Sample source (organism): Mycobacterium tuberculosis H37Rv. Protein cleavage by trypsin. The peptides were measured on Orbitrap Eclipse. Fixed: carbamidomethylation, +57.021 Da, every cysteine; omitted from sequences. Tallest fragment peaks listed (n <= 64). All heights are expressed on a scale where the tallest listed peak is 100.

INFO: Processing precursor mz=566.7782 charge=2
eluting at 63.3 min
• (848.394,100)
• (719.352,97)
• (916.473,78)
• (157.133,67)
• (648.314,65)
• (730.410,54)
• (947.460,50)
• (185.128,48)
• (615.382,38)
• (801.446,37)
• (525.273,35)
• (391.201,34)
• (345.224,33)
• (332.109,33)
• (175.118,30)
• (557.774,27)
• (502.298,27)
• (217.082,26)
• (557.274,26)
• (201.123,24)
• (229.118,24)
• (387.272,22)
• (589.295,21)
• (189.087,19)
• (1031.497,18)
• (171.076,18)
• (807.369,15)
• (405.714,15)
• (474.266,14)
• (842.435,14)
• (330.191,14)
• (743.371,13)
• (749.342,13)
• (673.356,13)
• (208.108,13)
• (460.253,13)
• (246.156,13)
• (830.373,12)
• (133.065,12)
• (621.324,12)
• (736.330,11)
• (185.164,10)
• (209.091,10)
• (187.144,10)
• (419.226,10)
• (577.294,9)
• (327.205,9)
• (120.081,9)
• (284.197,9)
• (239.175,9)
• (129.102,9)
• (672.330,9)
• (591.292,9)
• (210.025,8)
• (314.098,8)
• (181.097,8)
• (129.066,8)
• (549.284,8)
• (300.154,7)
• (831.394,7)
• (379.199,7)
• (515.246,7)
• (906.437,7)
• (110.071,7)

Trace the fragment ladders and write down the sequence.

Precursor neutral mass is 1131.542 Da (m/z 566.7782, charge state 2+).

y ions read from the C-terminal end; the starting point is water plus a proton (19.018):
y1 175.118: +156.100 = R
y3 387.272: +212.154 = a gap that fits L/I + V (order open)
y4 502.298: +115.026 = D
y5 615.382: +113.084 = L/I
y6 730.410: +115.028 = D
y7 801.446: +71.036 = A
y8 916.473: +115.027 = D
y9 1031.497: +115.024 = D
Interval from the last y ion to the full peptide (MH+): 101.05 = T

b ions, from the N-terminus, starting at a proton (1.007):
b2 217.082: +216.075 = a gap that fits D + T, or E + S (order open)
b3 332.109: +115.027 = D

Together the steps give TDDADLD[212.154]R, with each open stretch written as its mass. Leu and Ile weigh the same, so both are written L.

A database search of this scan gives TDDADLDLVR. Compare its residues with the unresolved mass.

212.154 = LV (calculated 212.152)
Calculated mass 1131.541 Da; observed 1131.542 Da.

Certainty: 99%
Ion assignments: 175.118 is y1; 189.087 is a2; 217.082 is b2; 300.154 is internal-ADL; 314.098 is b3-H2O; 332.109 is b3; 387.272 is y3; 502.298 is y4; 557.774 is precursor-H2O^2; 615.382 is y5; 730.410 is y6; 801.446 is y7; 916.473 is y8; 1031.497 is y9
Another precursor seems to contribute: ALVEAGMDVAR (2+), giving 185.128 is b2; 246.156 is y2; 284.197 is b3; 345.224 is y3; 460.253 is y4; 591.292 is y5; 648.314 is y6; 719.352 is y7; 848.394 is y8; 947.460 is y9